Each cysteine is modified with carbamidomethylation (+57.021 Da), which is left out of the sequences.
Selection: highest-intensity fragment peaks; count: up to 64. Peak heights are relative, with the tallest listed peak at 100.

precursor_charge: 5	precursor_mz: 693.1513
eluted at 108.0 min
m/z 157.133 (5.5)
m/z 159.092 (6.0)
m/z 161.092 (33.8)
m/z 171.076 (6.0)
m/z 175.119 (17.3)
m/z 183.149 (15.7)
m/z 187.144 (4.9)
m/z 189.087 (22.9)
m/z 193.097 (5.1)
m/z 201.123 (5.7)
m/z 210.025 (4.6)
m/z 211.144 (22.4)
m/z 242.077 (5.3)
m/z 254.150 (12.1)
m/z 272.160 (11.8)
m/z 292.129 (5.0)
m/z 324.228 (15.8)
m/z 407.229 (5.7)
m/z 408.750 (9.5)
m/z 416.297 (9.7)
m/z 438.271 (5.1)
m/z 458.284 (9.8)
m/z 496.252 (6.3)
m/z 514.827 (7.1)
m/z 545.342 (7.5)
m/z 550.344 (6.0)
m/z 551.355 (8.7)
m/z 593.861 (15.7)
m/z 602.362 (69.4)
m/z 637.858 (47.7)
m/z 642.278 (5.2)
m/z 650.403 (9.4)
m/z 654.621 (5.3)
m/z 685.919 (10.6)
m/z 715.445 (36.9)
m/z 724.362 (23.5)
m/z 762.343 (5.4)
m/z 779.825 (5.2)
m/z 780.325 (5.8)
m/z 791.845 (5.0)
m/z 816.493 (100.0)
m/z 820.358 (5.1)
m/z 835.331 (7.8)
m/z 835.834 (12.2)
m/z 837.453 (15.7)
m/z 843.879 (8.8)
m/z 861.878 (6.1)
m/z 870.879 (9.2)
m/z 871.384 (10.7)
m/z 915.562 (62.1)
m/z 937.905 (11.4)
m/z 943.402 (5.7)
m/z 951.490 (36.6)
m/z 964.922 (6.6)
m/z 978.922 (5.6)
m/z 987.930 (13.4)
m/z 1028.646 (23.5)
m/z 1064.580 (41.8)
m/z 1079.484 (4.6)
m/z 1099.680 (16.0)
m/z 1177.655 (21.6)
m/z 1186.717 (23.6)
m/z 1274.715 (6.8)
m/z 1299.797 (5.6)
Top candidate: TSTGGTHWGGNDDKGVEATGYALSALVTLGELKR, probability 0.90
Mods: none
Molecular formula: C149H237N43O52
Mass error: -0.6 ppm
Explained intensity: 57%
Bonds covered: 15 of 33
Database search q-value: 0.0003
Order taken from the database: T1-S2, T3-H7, W8-G20, L32-K33
Marked peaks:
- Imm-W, 159.09
- a2, 161.09
- b2-H2O, 171.08
- y1, 175.12
- b2, 189.09
- int LS, 201.12
- int ALS-H2O, 254.15
- int ALS, 272.16
- int GYA, 292.13
- y7^2, 408.75
- y3, 416.30
- y8^2, 458.28
- y9^2, 514.83
- y4, 545.34
- y10^2, 550.34
- y11^2, 593.86
- y5, 602.36
- b7, 642.28
- y12^2, 650.40
- y13^2, 685.92
- y6, 715.45
- y7, 816.49
- y8, 915.56
- b20^2, 964.92
- y9, 1028.65
- y10, 1099.68
- y11, 1186.72
- y12, 1299.80

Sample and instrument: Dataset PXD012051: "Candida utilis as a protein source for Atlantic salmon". Organism(s): Salmo salar. Sample conditions: material: blood plasma. Digestion of the proteins employed trypsin. Instrument: Q Exactive.